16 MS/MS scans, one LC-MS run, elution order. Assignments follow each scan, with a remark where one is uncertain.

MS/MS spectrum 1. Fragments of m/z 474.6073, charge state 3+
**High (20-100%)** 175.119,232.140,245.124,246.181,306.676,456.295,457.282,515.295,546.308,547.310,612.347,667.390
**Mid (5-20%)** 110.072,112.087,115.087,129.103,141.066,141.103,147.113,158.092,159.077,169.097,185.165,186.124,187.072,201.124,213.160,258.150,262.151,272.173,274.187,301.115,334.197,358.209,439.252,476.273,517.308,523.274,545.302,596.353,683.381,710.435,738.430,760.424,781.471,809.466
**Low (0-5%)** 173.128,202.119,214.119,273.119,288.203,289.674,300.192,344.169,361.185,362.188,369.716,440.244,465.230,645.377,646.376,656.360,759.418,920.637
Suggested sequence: RPAVTAAAAPPAATR via the M+1 peak
Est. probability: 0.90
Theoretical neutral mass: 1419.7946 Da; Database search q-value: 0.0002; Observed mass: 1420.800 Da (M+1 peak)
Peak identities: 175.119 is y1 | 515.295 is y5 | 258.150 is y5^2 | 612.347 is y6 | 306.676 is y6^2 | 683.381 is y7 | 596.353 is b6 | 667.390 is b7 | 334.197 is b7^2 | 738.430 is b8 | 369.716 is b8^2 | 809.466 is b9 | 158.092 is y1-NH3 | 440.244 is y10-NH3^2 | 289.674 is b6-H2O^2 | 710.435 is a8 | 781.471 is a9 | 214.119 is internal AAA | 112.087 is imm. R-NH3

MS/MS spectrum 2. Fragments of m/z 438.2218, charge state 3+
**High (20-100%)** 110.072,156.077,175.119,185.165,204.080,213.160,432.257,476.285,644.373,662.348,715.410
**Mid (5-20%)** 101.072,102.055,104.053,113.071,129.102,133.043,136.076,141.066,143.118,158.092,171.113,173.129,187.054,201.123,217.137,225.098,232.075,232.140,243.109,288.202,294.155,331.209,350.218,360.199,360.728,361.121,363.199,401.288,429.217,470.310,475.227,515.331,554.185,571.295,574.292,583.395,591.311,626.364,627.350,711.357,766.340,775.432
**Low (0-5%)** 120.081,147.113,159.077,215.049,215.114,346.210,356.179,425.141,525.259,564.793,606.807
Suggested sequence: MIENLHVDNAR via the M+1 peak
Est. probability: 0.80
Observed mass: 1311.644 Da (M+1 peak)
Peak identities: 175.119 is y1 | 360.199 is y3 | 475.227 is y4 | 574.292 is y5 | 711.357 is y6 | 356.179 is y6^2 | 158.092 is y1-NH3 | 525.259 is y9-H2O^2 | 217.137 is a2 | 102.055 is imm. E | 104.053 is imm. M | 110.072 is imm. H

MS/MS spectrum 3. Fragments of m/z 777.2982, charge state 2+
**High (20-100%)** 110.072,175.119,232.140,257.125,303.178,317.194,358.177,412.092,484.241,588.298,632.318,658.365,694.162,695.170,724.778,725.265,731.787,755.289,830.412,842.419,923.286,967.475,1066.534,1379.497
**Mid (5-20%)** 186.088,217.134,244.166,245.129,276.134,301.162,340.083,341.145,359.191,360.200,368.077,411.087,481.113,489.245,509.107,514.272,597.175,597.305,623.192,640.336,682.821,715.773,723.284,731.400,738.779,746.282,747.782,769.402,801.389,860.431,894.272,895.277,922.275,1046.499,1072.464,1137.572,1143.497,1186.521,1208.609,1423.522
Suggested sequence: GPGENADEVPMTAGR with an iron(III) ion in place of three protons (+52.911 Da) (unlocalised)
Est. probability: 0.90
Observed mass: 1552.582 Da
Peak identities: 175.119 is y1 | 232.140 is y2 | 303.178 is y3 | 632.318 is y6 | 860.431 is y8 | 1046.499 is y10 | 694.162 is b7 | 922.275 is b9 | 842.419 is y8-H2O

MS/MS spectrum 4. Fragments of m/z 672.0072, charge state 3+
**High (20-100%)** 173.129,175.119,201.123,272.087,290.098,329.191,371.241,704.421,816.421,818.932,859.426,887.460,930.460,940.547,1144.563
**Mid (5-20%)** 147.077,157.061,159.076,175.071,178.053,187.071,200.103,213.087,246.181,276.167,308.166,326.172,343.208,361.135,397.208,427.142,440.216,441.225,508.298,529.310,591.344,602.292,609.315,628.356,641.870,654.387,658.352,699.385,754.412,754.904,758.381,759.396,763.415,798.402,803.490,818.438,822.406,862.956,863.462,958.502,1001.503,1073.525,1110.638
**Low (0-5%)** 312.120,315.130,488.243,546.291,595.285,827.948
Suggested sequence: SSDAQQDTAGLHVPVHPVR
Est. probability: 0.99
Theoretical neutral mass: 2013.0028 Da; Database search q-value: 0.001; Observed mass: 2013.000 Da
Peak identities: 175.119 is y1 | 371.241 is y3 | 508.298 is y4 | 704.421 is y6 | 803.490 is y7 | 940.547 is y8 | 591.344 is y11^2 | 641.870 is y12^2 | 699.385 is y13^2 | 763.415 is y14^2 | 862.956 is y16^2 | 175.071 is b2 | 290.098 is b3 | 361.135 is b4 | 754.412 is y14-H2O^2 | 754.904 is y14-NH3^2 | 818.438 is y15-H2O^2 | 818.932 is y15-NH3^2 | 157.061 is b2-H2O | 272.087 is b3-H2O | 147.077 is a2 | 159.076 is internal DA-CO | 187.071 is internal DA | 200.103 is internal AQ | 315.130 is internal DAQ | 863.462 is y16^2 M+1

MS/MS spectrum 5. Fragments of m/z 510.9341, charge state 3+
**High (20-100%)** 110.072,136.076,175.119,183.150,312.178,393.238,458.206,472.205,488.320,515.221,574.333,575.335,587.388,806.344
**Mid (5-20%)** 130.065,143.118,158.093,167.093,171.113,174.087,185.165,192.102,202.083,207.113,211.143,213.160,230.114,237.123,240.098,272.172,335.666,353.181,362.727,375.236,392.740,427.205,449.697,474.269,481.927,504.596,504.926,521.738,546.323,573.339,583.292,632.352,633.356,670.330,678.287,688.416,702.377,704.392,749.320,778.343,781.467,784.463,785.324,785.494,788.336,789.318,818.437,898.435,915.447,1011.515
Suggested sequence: QRDDYAGHVLSIR via the M+1 peak
Est. probability: 0.99
Theoretical neutral mass: 1528.7746 Da; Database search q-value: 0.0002; Observed mass: 1529.780 Da (M+1 peak)
Peak identities: 175.119 is y1 | 375.236 is y3 | 488.320 is y4 | 587.388 is y5 | 362.727 is y6^2 | 781.467 is y7 | 515.221 is b4 | 678.287 is b5 | 749.320 is b6 | 806.344 is b7 | 472.205 is b8^2 | 521.738 is b9^2 | 158.093 is y1-NH3 | 788.336 is b7-H2O | 789.318 is b7-NH3 | 778.343 is a7 | 504.596 is prec-H2O^3 | 504.926 is prec-NH3^3 | 185.165 is internal VL-CO | 213.160 is internal VL | 110.072 is imm. H | 136.076 is imm. Y

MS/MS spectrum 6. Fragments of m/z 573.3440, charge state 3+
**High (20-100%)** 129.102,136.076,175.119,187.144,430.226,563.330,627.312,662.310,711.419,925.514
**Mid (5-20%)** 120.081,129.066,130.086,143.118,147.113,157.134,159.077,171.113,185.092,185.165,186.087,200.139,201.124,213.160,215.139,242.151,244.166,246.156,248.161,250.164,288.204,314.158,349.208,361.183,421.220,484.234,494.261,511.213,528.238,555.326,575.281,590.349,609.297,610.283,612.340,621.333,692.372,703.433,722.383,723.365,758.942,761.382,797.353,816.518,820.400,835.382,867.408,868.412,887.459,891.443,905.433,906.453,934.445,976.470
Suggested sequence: AKIEDSKQLIQITTK via the M+2 peak
Est. probability: 0.80
Observed mass: 1717.010 Da (M+2 peak)
Peak identities: 147.113 is y1 | 248.161 is y2 | 349.208 is y3 | 590.349 is y5 | 703.433 is y6 | 816.518 is y7 | 758.942 is y13^2 | 200.139 is b2 | 129.102 is y1-H2O | 130.086 is y1-NH3 | 314.158 is b6-NH3^2

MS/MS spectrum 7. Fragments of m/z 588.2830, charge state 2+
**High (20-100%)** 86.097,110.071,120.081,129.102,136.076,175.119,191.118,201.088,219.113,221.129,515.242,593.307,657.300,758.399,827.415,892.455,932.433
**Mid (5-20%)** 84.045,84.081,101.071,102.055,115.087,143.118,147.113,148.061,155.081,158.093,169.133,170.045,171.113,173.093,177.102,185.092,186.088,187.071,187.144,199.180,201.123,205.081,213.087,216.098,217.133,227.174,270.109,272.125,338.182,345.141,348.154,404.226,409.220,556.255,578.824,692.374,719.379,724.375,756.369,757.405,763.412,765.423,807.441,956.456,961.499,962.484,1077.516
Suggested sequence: FAEAVTM[Oxidation]AYR via the M+1 peak
Est. probability: 0.99
Theoretical neutral mass: 1173.5488 Da; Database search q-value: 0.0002; Observed mass: 1174.551 Da (M+1 peak)
Peak identities: 175.119 is y1 | 338.182 is y2 | 409.220 is y3 | 556.255 is y4 | 657.300 is y5 | 756.369 is y6 | 827.415 is y7 | 956.456 is y8 | 219.113 is b2 | 348.154 is b3 | 158.093 is y1-NH3 | 593.307 is y5-CH4SO | 692.374 is y6-CH4SO | 763.412 is y7-CH4SO | 892.455 is y8-CH4SO | 191.118 is a2 | 272.125 is internal AEA | 84.045 is imm. E-H2O | 102.055 is imm. E | 120.081 is imm. F | 136.076 is imm. Y

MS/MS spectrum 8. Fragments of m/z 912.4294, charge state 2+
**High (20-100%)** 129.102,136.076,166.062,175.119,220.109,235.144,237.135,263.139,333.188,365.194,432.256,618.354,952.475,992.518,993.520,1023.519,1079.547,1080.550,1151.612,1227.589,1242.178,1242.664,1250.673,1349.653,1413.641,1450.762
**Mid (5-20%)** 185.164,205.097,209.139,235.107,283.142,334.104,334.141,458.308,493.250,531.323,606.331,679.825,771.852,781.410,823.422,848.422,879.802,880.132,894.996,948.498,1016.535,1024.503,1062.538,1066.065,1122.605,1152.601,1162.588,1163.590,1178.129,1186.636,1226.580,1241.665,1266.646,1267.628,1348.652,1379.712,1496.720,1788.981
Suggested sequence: VYFGEM[Oxidation]SPNYSVVGTR via the M+2 peak
Est. probability: 0.99
Theoretical neutral mass: 1820.8403 Da; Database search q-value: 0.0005; Observed mass: 1822.844 Da (M+2 peak)
Peak identities: 175.119 is y1 | 333.188 is y3 | 432.256 is y4 | 531.323 is y5 | 618.354 is y6 | 781.410 is y7 | 992.518 is y9 | 1079.547 is y10 | 1226.580 is y11 | 263.139 is b2 | 1062.538 is y10-NH3 | 1162.588 is y11-CH4SO | 1348.652 is y13-CH4SO | 771.852 is y14-NH3^2 | 235.144 is a2 | 334.104 is internal GEM[Oxidation] | 334.141 is internal FGE | 136.076 is imm. Y | 993.520 is y9 M+1 | 1080.550 is y10 M+1 | 1163.590 is y11-CH4SO M+1 | 1227.589 is y11 M+1 | 1349.653 is y13-CH4SO M+1

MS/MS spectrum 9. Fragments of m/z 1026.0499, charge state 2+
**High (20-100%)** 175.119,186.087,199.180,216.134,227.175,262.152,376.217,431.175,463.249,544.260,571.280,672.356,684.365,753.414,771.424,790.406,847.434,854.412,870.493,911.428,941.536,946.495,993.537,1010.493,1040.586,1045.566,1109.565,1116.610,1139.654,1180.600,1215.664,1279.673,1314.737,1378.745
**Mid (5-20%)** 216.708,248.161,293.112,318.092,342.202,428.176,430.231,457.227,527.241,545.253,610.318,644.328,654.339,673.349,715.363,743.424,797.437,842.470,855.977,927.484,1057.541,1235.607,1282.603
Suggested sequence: LIDDSKVVAVVGPM[Oxidation]FSGATK via the M+1 peak
Est. probability: 0.98
Theoretical neutral mass: 2049.0816 Da; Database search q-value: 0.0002; Observed mass: 2050.085 Da (M+1 peak)
Peak identities: 248.161 is y2 | 376.217 is y4 | 463.249 is y5 | 610.318 is y6 | 854.412 is y8 | 911.428 is y9 | 1010.493 is y10 | 1109.565 is y11 | 1180.600 is y12 | 1279.673 is y13 | 1378.745 is y14 | 797.437 is y16^2 | 227.175 is b2 | 342.202 is b3 | 457.227 is b4 | 544.260 is b5 | 672.356 is b6 | 771.424 is b7 | 870.493 is b8 | 941.536 is b9 | 1040.586 is b10 | 1139.654 is b11 | 790.406 is y8-CH4SO | 847.434 is y9-CH4SO | 946.495 is y10-CH4SO | 1045.566 is y11-CH4SO | 1116.610 is y12-CH4SO | 1215.664 is y13-CH4SO | 1314.737 is y14-CH4SO | 654.339 is b6-H2O | 753.414 is b7-H2O | 199.180 is a2 | 743.424 is a7 | 216.134 is internal SK | 318.092 is internal DDS | 430.231 is internal DSKV | 431.175 is internal IDDS

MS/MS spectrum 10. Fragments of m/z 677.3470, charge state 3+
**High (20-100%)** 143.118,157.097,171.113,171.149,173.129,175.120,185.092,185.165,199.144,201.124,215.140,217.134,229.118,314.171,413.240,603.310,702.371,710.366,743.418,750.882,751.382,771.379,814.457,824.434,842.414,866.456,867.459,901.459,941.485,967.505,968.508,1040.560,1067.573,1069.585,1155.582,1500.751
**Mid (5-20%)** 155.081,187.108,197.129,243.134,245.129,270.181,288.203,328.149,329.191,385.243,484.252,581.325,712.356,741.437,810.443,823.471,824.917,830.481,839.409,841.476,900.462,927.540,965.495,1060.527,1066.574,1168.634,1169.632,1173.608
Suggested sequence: VGAGPFPTELDDKVGEELR via the M+1 peak
Est. probability: 0.99
Theoretical neutral mass: 2028.0164 Da; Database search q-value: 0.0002; Observed mass: 2029.019 Da (M+1 peak)
Peak identities: 175.120 is y1 | 288.203 is y2 | 603.310 is y5 | 702.371 is y6 | 830.481 is y7 | 1060.527 is y9 | 1173.608 is y10 | 1500.751 is y13 | 750.882 is y13^2 | 901.459 is y16^2 | 965.495 is y18^2 | 157.097 is b2 | 1155.582 is y10-H2O | 328.149 is internal PTE | 751.382 is y13^2 M+1

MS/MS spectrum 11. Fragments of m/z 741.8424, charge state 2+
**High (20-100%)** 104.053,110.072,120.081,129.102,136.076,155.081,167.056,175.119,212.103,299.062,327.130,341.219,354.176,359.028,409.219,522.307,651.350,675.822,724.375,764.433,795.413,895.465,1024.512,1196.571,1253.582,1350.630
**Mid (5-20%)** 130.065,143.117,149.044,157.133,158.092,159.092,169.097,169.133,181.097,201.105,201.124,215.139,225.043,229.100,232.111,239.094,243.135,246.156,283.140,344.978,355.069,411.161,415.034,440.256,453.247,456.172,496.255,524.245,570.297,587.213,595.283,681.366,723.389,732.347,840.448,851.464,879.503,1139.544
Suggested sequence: MPGGDEMIEIYAR via the M+1 peak
Est. probability: 0.99
Theoretical neutral mass: 1480.6690 Da; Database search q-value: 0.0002; Observed mass: 1481.670 Da (M+1 peak)
Peak identities: 175.119 is y1 | 246.156 is y2 | 409.219 is y3 | 522.307 is y4 | 651.350 is y5 | 764.433 is y6 | 895.465 is y7 | 1024.512 is y8 | 1139.544 is y9 | 1196.571 is y10 | 1253.582 is y11 | 1350.630 is y12 | 675.822 is y12^2 | 229.100 is b2 | 587.213 is b6 | 158.092 is y1-NH3 | 201.105 is a2 | 732.347 is prec-H2O^2 | 155.081 is internal PG | 212.103 is internal PGG | 215.139 is internal IE-CO | 243.135 is internal IE | 327.130 is internal PGGD | 456.172 is internal PGGDE | 104.053 is imm. M | 136.076 is imm. Y

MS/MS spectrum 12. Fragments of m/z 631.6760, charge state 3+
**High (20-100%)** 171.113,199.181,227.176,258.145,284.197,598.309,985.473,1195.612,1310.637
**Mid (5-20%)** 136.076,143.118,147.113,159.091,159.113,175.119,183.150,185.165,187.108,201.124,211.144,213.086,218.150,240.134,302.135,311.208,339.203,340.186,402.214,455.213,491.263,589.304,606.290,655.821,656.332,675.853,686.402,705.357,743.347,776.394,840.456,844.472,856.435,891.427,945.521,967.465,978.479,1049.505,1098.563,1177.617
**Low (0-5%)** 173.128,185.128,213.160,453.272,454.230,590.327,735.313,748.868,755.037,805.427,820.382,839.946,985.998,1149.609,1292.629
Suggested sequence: IIGLSVDPIELHDAW[Oxidation]AK
Est. probability: 0.75
Observed mass: 1892.006 Da
Peak identities: 147.113 is y1 | 218.150 is y2 | 491.263 is y4 | 606.290 is y5 | 743.347 is y6 | 856.435 is y7 | 985.473 is y8 | 1098.563 is y9 | 1195.612 is y10 | 598.309 is y10^2 | 1310.637 is y11 | 655.821 is y11^2 | 705.357 is y12^2 | 748.868 is y13^2 | 227.176 is b2 | 284.197 is b3 | 201.124 is y2-NH3 | 402.214 is y3-H2O | 967.465 is y8-H2O | 589.304 is y10-H2O^2 | 1292.629 is y11-H2O | 199.181 is a2 | 143.118 is internal IG-CO | 159.113 is internal SV-CO | 171.113 is internal IG | 183.150 is internal PI-CO | 187.108 is internal SV | 211.144 is internal PI | 213.086 is internal DP | 240.134 is internal GLS-H2O | 258.145 is internal GLS | 302.135 is internal SVD | 340.186 is internal PIE | 453.272 is internal PIEL | 455.213 is internal DPIE | 590.327 is internal PIELH | 159.091 is imm. W

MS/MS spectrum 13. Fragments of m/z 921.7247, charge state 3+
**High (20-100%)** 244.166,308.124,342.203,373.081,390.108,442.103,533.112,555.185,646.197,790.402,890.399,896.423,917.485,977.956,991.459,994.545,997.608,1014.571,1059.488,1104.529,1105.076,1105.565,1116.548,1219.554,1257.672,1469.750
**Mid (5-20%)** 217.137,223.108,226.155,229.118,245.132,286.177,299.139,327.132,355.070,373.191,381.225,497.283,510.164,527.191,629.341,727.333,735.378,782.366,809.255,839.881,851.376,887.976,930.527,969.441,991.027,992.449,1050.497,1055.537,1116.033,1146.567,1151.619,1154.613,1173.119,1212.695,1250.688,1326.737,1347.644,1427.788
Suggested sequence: C[Pyro-carbamidomethyl]DNC[Carbamidomethyl]LYYLDTDKDLTYC[Carbamidomethyl]WHPK
Est. probability: 0.70
Observed mass: 2762.152 Da
Peak identities: 244.166 is y2 | 381.225 is y3 | 727.333 is y5 | 890.399 is y6 | 1104.529 is y8 | 1219.554 is y9 | 1347.644 is y10 | 782.366 is y12^2 | 839.881 is y13^2 | 896.423 is y14^2 | 977.956 is y15^2 | 1059.488 is y16^2 | 1116.033 is y17^2 | 373.081 is b3 | 533.112 is b4 | 646.197 is b5 | 809.255 is b6 | 226.155 is y2-H2O | 969.441 is y15-NH3^2 | 355.070 is b3-H2O | 390.108 is internal DNC[Carbamidomethyl]

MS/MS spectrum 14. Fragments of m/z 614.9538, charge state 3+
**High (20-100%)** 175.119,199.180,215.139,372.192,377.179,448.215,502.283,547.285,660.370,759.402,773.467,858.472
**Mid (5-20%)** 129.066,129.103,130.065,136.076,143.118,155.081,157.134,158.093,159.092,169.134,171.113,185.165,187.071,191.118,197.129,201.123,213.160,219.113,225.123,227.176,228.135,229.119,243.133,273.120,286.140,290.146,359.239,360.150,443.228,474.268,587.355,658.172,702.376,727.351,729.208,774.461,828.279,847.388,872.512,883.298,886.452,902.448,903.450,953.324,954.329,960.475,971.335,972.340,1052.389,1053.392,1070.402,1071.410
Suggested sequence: ELFAVGDDAVLLVASDR + an iron(III) ion in place of three protons (+52.911 Da) (site open)
Est. probability: 0.90
Observed mass: 1841.840 Da
Peak identities: 175.119 is y1 | 290.146 is y2 | 377.179 is y3 | 448.215 is y4 | 547.285 is y5 | 660.370 is y6 | 243.133 is b2 | 971.335 is b9 | 1070.402 is b10 | 158.093 is y1-NH3 | 273.120 is y2-NH3 | 360.150 is y3-NH3 | 225.123 is b2-H2O | 372.192 is b3-H2O | 443.228 is b4-H2O | 953.324 is b9-H2O | 1052.389 is b10-H2O | 215.139 is a2 | 143.118 is internal AV-CO | 171.113 is internal AV | 185.165 is internal VL-CO | 191.118 is internal FA-CO | 199.180 is internal LL-CO | 213.160 is internal VL | 219.113 is internal FA | 227.176 is internal LL | 228.135 is internal AVG | 1053.392 is b10-H2O M+1 | 1071.410 is b10 M+1

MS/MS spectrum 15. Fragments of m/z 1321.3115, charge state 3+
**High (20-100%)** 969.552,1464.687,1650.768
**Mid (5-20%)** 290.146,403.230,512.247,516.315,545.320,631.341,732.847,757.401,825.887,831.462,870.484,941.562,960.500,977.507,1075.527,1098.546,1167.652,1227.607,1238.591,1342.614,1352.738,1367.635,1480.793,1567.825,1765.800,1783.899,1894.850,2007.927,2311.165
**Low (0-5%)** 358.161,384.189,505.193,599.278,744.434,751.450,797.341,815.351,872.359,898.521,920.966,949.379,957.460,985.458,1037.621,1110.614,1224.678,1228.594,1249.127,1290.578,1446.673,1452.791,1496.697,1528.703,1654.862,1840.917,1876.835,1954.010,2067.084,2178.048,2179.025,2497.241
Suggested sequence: AFGIRPDLVPTGQQSSEGLLEDWPEYDESLDLLDR via the M+1 peak
Est. probability: 0.99
Theoretical neutral mass: 3959.9065 Da; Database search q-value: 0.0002; Observed mass: 3960.913 Da (M+1 peak)
Peak identities: 290.146 is y2 | 403.230 is y3 | 516.315 is y4 | 631.341 is y5 | 744.434 is y6 | 831.462 is y7 | 960.500 is y8 | 1075.527 is y9 | 1238.591 is y10 | 1367.635 is y11 | 1464.687 is y12 | 732.847 is y12^2 | 1650.768 is y13 | 825.887 is y13^2 | 1765.800 is y14 | 1894.850 is y15 | 2007.927 is y16 | 2178.048 is y18 | 1496.697 is y26^2 | 545.320 is b5 | 757.401 is b7 | 870.484 is b8 | 969.552 is b9 | 1167.652 is b11 | 1224.678 is b12 | 1352.738 is b13 | 1480.793 is b14 | 1567.825 is b15 | 1654.862 is b16 | 1783.899 is b17 | 1840.917 is b18 | 920.966 is b18^2 | 1954.010 is b19 | 977.507 is b19^2 | 2067.084 is b20 | 2311.165 is b22 | 2497.241 is b23 | 1249.127 is b23^2 | 1446.673 is y12-H2O | 1876.835 is y15-H2O | 941.562 is a9 | 1452.791 is a14 | 358.161 is internal LED | 384.189 is internal PTGQ | 505.193 is internal PEYD | 512.247 is internal PTGQQ | 599.278 is internal PTGQQS

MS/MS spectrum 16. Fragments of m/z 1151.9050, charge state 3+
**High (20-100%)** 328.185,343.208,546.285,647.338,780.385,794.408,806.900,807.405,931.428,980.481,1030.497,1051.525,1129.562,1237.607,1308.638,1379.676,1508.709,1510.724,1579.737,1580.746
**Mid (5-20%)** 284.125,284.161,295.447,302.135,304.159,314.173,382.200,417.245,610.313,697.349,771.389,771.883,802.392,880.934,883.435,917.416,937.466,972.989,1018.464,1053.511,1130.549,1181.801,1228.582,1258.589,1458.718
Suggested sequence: VIDPAGGSWFVESLTAELAEAAWAWFTEIER via the M+2 peak
Est. probability: 0.99
Theoretical neutral mass: 3450.6772 Da; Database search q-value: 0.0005; Observed mass: 3452.693 Da (M+2 peak)
Peak identities: 304.159 is y2 | 417.245 is y3 | 546.285 is y4 | 647.338 is y5 | 794.408 is y6 | 980.481 is y7 | 1051.525 is y8 | 1237.607 is y9 | 1308.638 is y10 | 1379.676 is y11 | 1508.709 is y12 | 1579.737 is y13 | 328.185 is b3 | 610.313 is b7 | 697.349 is b8 | 883.435 is b9 | 1030.497 is b10 | 1129.562 is b11 | 1258.589 is b12 | 1458.718 is b14 | 284.125 is internal DPA | 302.135 is internal TAE | 1580.746 is y13 M+1

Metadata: Organism: Frankia alni ACN14a. Sample conditions: strain: ACN14a. The digest was prepared with trypsin. The instrument in this experiment was Q Exactive.